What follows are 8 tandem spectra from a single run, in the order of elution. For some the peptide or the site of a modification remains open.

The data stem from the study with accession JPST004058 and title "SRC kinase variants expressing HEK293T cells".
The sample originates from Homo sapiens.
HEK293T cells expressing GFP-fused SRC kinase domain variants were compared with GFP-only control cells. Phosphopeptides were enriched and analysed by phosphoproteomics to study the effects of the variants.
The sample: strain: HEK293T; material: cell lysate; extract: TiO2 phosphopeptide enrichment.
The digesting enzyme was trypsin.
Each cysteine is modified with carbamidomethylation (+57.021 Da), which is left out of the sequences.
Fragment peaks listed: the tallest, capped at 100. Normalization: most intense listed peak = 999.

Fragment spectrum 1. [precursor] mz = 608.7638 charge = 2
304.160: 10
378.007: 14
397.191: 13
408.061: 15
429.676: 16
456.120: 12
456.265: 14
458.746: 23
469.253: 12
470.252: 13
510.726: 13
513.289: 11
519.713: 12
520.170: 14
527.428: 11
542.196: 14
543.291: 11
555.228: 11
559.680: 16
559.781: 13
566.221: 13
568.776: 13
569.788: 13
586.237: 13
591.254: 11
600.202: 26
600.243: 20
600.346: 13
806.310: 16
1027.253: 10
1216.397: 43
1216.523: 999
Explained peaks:
1216.523 → prec
600.243 → prec-17(2+)
559.781 → prec-98(2+)
304.160 → y2
Suggested sequence: AS(ph)PTLDFTER
Est. probability: 0.35
Alternatives: ASPTLDFT(ph)ER (prob. 0.15); ASPT(ph)LDFTER (prob. 0.05); something else (prob. 0.45)
Same sequence; the site is what is uncertain.

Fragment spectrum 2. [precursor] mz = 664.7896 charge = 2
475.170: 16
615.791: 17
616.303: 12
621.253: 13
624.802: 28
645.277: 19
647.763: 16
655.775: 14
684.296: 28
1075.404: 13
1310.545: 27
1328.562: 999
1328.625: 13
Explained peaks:
684.296 → b6
645.277 → y4
615.791 → prec-98(2+)
655.775 → prec-18(2+)
Suggested sequence: RGPEEDRFS(ph)R
Est. probability: 0.60
Alternatives: something else (prob. 0.40)

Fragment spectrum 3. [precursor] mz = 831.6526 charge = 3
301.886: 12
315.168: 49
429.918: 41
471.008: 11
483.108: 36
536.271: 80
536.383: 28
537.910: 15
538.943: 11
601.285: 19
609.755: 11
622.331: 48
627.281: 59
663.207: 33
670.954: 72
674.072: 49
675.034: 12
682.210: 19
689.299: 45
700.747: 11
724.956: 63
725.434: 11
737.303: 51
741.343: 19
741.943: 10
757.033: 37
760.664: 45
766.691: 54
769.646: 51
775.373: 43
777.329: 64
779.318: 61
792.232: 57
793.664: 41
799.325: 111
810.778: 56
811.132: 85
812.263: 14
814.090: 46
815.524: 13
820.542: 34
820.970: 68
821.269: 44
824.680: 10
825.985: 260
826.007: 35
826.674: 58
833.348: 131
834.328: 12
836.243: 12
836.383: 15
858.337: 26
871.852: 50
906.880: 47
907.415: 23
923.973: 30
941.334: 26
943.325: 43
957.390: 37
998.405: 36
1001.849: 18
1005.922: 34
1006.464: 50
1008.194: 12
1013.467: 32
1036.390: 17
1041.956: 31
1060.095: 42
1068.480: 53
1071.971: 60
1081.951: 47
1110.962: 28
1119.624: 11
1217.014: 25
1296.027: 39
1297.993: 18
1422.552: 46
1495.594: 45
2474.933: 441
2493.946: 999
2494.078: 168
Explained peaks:
825.985 → prec-17(3+)
627.281 → y11(2+)
906.880 → y16(2+)
821.269 → b8-98
957.390 → y17(2+)
483.108 → b4
1005.922 → y18(2+)
663.207 → b6-18
Suggested sequence: EGES(ph)PTAS(ph)PHSSATDDLHHSDR
Est. probability: 0.45
Alternatives: EGES(ph)PTASPHS(ph)SATDDLHHSDR (prob. 0.10); something else (prob. 0.45)
Same sequence; the site is what is uncertain.

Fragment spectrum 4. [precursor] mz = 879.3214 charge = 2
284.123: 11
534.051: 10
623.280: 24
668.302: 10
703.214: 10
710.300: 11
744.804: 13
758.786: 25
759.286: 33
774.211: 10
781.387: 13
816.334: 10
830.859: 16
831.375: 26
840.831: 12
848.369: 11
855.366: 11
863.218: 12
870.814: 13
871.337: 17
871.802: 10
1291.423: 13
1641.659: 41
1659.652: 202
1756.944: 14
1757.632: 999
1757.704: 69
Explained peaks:
1757.632 → prec
623.280 → b5
870.814 → prec-17(2+)
703.214 → y5
Suggested sequence: HEDLQTDESS(ph)MDDR
Est. probability: 0.50
Alternatives: something else (prob. 0.50)

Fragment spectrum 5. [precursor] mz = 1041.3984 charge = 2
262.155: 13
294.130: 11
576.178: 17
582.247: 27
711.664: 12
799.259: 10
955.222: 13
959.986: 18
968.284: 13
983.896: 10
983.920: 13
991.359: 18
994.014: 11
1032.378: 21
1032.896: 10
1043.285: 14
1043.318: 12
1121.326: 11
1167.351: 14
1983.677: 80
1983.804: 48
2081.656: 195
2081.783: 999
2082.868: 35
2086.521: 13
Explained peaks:
2081.783 → prec
1032.378 → prec-18(2+)
576.178 → b5
262.155 → y2
1032.896 → prec-17(2+)
Suggested sequence: S(ph)HSPSSPDPDTPS(ph)PVGDSR
Est. probability: 0.10
Alternatives: S(ph)HSPSS(ph)PDPDTPSPVGDSR (prob. 0.10); SHS(ph)PSS(ph)PDPDTPSPVGDSR (prob. 0.10); SHS(ph)PSSPDPDTPS(ph)PVGDSR (prob. 0.05); something else (prob. 0.65)
Same sequence; the site is what is uncertain.

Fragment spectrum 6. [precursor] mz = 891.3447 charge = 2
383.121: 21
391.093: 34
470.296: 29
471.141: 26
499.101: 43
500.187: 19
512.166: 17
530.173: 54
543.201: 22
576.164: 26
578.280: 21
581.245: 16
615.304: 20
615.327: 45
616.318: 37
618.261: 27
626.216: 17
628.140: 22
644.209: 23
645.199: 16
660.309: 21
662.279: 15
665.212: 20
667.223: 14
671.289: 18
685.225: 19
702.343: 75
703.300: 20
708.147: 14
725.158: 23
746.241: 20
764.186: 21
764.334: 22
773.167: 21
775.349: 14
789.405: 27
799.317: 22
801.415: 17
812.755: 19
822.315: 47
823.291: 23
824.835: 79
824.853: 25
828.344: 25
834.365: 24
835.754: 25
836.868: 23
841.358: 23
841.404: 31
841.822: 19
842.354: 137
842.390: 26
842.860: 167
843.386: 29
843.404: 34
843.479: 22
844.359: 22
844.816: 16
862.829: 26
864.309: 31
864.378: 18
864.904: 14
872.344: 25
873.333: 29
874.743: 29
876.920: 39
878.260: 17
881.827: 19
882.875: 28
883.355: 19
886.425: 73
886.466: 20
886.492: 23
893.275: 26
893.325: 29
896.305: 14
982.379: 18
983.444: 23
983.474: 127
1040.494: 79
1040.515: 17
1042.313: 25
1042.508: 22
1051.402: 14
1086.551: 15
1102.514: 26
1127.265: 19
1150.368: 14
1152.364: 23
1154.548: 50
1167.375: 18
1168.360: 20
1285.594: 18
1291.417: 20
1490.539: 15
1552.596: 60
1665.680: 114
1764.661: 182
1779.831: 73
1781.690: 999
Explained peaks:
842.860 → prec-98(2+) isotope
842.354 → prec-98(2+)
983.474 → y9
1040.494 → y10
702.343 → y6
886.425 → y8
530.173 → b5-98
1154.548 → y11
499.101 → b4
644.209 → b6-98
725.158 → b6-17
764.334 → y14(2+)
628.140 → b5
799.317 → y15-17(2+)
615.304 → y5
1167.375 → b11
982.379 → b10-98
878.260 → b8-18
1150.368 → b11-17
Suggested sequence: S(ph)SDEENGPPSSPDLDR
Est. probability: 0.70
Alternatives: SS(ph)DEENGPPSSPDLDR (prob. 0.25)
Same sequence; the site is what is uncertain.

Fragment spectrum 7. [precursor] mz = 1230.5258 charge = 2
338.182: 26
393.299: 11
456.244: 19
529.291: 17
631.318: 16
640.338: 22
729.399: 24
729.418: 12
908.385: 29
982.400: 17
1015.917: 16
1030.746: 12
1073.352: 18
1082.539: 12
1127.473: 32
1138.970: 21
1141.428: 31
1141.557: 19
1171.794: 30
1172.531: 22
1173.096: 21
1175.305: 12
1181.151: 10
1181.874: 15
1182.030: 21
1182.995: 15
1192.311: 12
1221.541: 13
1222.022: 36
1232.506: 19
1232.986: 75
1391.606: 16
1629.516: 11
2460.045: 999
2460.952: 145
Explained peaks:
2460.045 → prec
1222.022 → prec-17(2+)
640.338 → b7-17
982.400 → y9
529.291 → b6
1015.917 → y20(2+)
631.318 → y6
1391.606 → b15
1221.541 → prec-18(2+)
1082.539 → b12-98
Suggested sequence: ALSSAVQAS(ph)PTSPGGSPSS(ph)PSSGQR
Est. probability: 0.30
Alternatives: ALSSAVQASPTS(ph)PGGSPSS(ph)PSSGQR (prob. 0.30); ALSSAVQASPTSPGGS(ph)PSS(ph)PSSGQR (prob. 0.05); ALSSAVQAS(ph)PTSPGGSPS(ph)SPSSGQR (prob. 0.05); something else (prob. 0.30)
Same sequence; the site is what is uncertain.

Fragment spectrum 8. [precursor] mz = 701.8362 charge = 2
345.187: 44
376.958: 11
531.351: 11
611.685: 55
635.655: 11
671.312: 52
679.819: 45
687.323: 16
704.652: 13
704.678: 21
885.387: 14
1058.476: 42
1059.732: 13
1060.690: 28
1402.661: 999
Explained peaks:
1402.661 → prec
345.187 → b3
1058.476 → y8
885.387 → b7
Suggested sequence: TSRPSIY(ph)ELEK
Est. probability: 0.50
Alternatives: TSRPS(ph)IYELEK (prob. 0.10); something else (prob. 0.40)
Same sequence; the site is what is uncertain.